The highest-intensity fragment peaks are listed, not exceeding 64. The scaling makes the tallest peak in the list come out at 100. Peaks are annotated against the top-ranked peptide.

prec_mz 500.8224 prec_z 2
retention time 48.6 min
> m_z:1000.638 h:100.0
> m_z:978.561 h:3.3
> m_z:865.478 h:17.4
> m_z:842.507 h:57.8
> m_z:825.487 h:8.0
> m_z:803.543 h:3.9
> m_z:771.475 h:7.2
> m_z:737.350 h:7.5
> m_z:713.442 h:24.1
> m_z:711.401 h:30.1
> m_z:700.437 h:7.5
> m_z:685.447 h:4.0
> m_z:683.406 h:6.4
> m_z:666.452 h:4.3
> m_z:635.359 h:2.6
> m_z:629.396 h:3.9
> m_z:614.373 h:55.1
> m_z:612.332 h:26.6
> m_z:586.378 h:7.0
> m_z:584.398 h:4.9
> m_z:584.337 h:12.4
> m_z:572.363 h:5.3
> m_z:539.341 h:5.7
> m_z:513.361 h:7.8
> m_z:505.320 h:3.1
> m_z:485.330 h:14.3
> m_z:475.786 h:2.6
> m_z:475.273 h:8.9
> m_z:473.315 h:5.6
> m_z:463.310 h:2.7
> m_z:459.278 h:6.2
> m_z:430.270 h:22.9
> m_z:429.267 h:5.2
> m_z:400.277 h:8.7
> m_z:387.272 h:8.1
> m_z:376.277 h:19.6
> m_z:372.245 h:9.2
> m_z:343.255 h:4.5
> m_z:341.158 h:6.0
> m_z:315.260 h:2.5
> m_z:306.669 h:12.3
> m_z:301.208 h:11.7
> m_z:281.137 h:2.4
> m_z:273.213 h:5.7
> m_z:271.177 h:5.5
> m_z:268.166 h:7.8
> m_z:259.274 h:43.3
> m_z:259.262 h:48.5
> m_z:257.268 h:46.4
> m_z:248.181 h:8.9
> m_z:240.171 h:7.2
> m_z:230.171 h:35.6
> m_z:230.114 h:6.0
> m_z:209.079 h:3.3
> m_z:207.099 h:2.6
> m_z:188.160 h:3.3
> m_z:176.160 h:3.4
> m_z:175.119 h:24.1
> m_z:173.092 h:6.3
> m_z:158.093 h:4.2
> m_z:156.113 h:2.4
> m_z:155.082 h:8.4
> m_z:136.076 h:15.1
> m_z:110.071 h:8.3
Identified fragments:
175.119	y1+
387.272	y3+
629.396	y5+
700.437	y6+
301.208	b1+
372.245	b2+
485.330	b3+
614.373	b4+
713.442	b5+
158.093	y1-NH3+
271.177	y2-NH3+
683.406	y6-NH3+
273.213	a1+
586.378	a4+
685.447	a5+
1000.638	parent+
230.171	intact tag
Rank 1: (+229.16)-AALEVLR
Estimated probability: 99%
Modifications: a TMT 6/10/11-plex tag on the N-terminus; Elemental formula: C42[13C]4H82N11[15N]O12; Mass error: +2.3 ppm; Share of listed intensity explained: 38%; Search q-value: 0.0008; Protein: Uncharacterized aminotransferase YodT (yodT, O34662); Measured neutral mass: 999.630 Da; Order taken from the database: none

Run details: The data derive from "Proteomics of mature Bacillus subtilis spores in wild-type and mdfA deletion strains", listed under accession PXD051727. Sample: Bacillus subtilis PY79. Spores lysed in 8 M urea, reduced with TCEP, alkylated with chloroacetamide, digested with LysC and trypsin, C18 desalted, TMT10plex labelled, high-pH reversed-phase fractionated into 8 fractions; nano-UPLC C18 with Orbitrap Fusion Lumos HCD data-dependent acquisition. Sample conditions: strain: PY79; material: mature spores; extract: high pH reversed-phase peptide fraction; fraction: 4. The protease here was trypsin.